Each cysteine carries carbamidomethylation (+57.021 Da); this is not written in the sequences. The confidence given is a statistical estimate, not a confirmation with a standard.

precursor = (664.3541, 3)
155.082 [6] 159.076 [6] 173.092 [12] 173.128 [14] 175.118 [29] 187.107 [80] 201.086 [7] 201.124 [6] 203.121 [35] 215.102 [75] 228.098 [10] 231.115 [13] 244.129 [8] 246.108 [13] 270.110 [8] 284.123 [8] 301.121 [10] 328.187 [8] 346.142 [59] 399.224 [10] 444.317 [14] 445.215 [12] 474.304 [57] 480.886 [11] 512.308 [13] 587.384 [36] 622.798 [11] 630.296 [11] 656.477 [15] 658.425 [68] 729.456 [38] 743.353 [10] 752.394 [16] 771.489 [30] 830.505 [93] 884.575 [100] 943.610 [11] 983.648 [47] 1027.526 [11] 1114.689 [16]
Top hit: TGSLGDVMAESITAALTVVR 90%
PTMs: none; Elemental formula: C84H147N23O30S; Theoretical neutral mass: 1990.0405 Da; Error: -0.0 ppm; Matched intensity: 35%; Precursor neutral mass: 1990.040 Da
Annotation:
155.082 [6](n/a) 159.076 [6](b2) 173.092 [12](n/a) 173.128 [14](n/a) 175.118 [29](y1) 187.107 [80](n/a) 201.086 [7](n/a) 201.124 [6](n/a) 203.121 [35](n/a) 215.102 [75](n/a) 228.098 [10](b3-H2O) 231.115 [13](n/a) 244.129 [8](internal TAA) 246.108 [13](b3) 270.110 [8](n/a) 284.123 [8](n/a) 301.121 [10](n/a) 328.187 [8](n/a) 346.142 [59](n/a) 399.224 [10](n/a) 444.317 [14](n/a) 445.215 [12](n/a) 474.304 [57](y4) 480.886 [11](n/a) 512.308 [13](n/a) 587.384 [36](y5) 622.798 [11](n/a) 630.296 [11](n/a) 656.477 [15](n/a) 658.425 [68](y6) 729.456 [38](y7) 743.353 [10](n/a) 752.394 [16](n/a) 771.489 [30](n/a) 830.505 [93](y8) 884.575 [100](n/a) 943.610 [11](n/a) 983.648 [47](n/a) 1027.526 [11](n/a) 1114.689 [16](n/a)
Looks chimeric with: DVMVLDVLALIK (2+, m/z 664.90): b2 215.102, b3 346.142, y4 444.317, y8 884.575, y9 983.648, y10 1114.689

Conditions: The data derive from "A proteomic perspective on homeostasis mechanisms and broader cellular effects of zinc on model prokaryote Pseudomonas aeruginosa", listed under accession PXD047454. Origin (species): Pseudomonas aeruginosa PAO1. Sample details: material: cells; medium: M9 minimal medium; time: 16 h (mid-log phase). Digestion of the proteins employed trypsin. For these measurements the instrument was Q Exactive.